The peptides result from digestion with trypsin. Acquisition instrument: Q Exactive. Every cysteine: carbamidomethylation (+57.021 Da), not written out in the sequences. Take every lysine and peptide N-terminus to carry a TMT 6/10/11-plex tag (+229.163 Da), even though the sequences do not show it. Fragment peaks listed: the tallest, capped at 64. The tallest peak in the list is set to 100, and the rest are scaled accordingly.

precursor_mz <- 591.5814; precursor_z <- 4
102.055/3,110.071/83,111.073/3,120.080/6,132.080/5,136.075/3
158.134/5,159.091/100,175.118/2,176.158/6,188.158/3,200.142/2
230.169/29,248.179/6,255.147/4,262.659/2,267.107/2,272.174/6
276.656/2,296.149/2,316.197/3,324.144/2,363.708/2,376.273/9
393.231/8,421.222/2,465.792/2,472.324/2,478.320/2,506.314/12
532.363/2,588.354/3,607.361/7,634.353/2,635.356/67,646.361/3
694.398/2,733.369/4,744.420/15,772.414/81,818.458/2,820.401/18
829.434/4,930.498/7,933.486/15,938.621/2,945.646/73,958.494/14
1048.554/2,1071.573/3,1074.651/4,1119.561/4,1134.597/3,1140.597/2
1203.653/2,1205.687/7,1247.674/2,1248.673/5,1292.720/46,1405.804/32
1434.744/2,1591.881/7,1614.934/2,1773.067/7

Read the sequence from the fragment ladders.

The neutral mass calculated from the precursor m/z 591.5814 and charge 4+ is 2362.296 Da.

y series, read from the C-terminus, beginning at water plus a proton (19.018):
y1 376.273: +357.255 = K(+229.16)
y3 588.354: +212.081 = tentatively D + P, order unknown
y5 1074.651: +486.297 = tentatively E + K(+229.16), order unknown
y6 1205.687: +131.036 = M
y7 1292.720: +87.033 = S
y8 1405.804: +113.084 = L/I
y9 1591.881: +186.077 = W
Delta mass, final y ion to intact peptide (MH+): 771.42 = a gap that this step does not resolve

b series, read from the N-terminus, starting from a proton (1.007):
b1 393.231: +392.224 = Y with the terminal +229.16
b2 506.314: +113.083 = L/I
b3 635.356: +129.042 = E
b4 772.414: +137.058 = H
b5 958.494: +186.080 = W
b6 1071.573: +113.079 = L/I

That gives YLEHWLSM<486.297><212.081>K; these steps do not settle the rest. Each L may be isoleucine.

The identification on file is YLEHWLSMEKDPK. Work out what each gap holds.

EK[TMT6plex] weighs 486.300, for the gap of 486.297.
DP weighs 212.080, for the gap of 212.081.
Its calculated mass is 2362.296 Da, and the precursor gives 2362.296.

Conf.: 99%
Ions assigned: 376.273 -> y1, 588.354 -> y3, 1074.651 -> y5, 1205.687 -> y6, 1292.720 -> y7, 1405.804 -> y8, 1591.881 -> y9, 393.231 -> b1, 506.314 -> b2, 635.356 -> b3, 772.414 -> b4, 958.494 -> b5, 1071.573 -> b6, 694.398 -> y8-18(2+), 1140.597 -> b7-18, 478.320 -> a2, 607.361 -> a3, 744.420 -> a4, 930.498 -> a5, 267.107 -> internal EH, 296.149 -> internal HW-28, 324.144 -> internal HW, 733.369 -> internal MEKD, 102.055 -> imm. E, 110.071 -> imm. H, 136.075 -> imm. Y, 159.091 -> imm. W, 230.169 -> tag ion, 111.073 -> imm. H isotope